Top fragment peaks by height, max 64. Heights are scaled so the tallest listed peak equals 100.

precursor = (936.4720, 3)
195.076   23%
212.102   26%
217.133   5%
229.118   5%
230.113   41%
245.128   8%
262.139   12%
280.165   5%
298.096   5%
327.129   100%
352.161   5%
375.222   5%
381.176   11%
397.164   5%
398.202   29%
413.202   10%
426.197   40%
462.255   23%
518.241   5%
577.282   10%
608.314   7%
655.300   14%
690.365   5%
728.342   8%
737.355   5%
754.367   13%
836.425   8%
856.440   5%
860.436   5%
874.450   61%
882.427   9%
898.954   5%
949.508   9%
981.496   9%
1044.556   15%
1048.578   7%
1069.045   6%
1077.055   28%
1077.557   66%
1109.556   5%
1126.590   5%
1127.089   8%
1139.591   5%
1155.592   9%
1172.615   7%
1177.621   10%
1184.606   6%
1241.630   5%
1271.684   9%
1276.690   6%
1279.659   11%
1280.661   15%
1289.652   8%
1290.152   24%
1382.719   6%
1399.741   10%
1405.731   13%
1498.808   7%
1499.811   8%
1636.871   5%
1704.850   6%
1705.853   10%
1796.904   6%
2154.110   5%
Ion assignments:
| m/z | ion |
|---|---|
| 212.102 | b2-H2O |
| 230.113 | b2 |
| 262.139 | y2 |
| 327.129 | internal-PND |
| 375.222 | y3 |
| 397.164 | internal-C[Carbamidomethyl]HV |
| 413.202 | internal-PSLD |
| 426.197 | internal-PNDV |
| 462.255 | y4 |
| 518.241 | internal-PFIC[Carbamidomethyl] |
| 577.282 | y5 |
| 655.300 | b6 |
| 690.365 | y6 |
| 754.367 | internal-PFIC[Carbamidomethyl]HV |
| 856.440 | y8-H2O |
| 874.450 | y8 |
| 882.427 | b15²⁺ |
| 1044.556 | y10 |
| 1077.055 | y19²⁺ |
| 1077.557 | y19²⁺ isotope |
| 1126.590 | y20²⁺ |
| 1127.089 | y20²⁺ isotope |
| 1155.592 | y11-NH3 |
| 1172.615 | y11 |
| 1271.684 | y12 |
| 1289.652 | y23²⁺ |
| 1290.152 | y23²⁺ isotope |
| 1382.719 | y13-NH3 |
| 1399.741 | y13 |
| 1498.808 | y14 |
| 1499.811 | y14 isotope |
What it could be:
  TQPNDVPFIC[Carbamidomethyl]HVQVQGLPSLDSLDK (0.99)
Modified residues: carbamidomethylation on C10
Elemental formula: C123H195N33O40S
Precursor mass error: -0.6 ppm
Intensity explained: 68%
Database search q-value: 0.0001
Protein's organism: Coprothermobacter proteolyticus
Observed mass: 2806.394 Da
Order not fixed by the main ion series: T1-Q2, P3-D5, P7-H11, G16-L17, P18-S19, D24-K25

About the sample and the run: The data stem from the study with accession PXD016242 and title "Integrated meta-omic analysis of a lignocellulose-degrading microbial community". The proteins were cleaved with trypsin. Peptides were fragmented with HCD and the spectra were recorded on Q Exactive.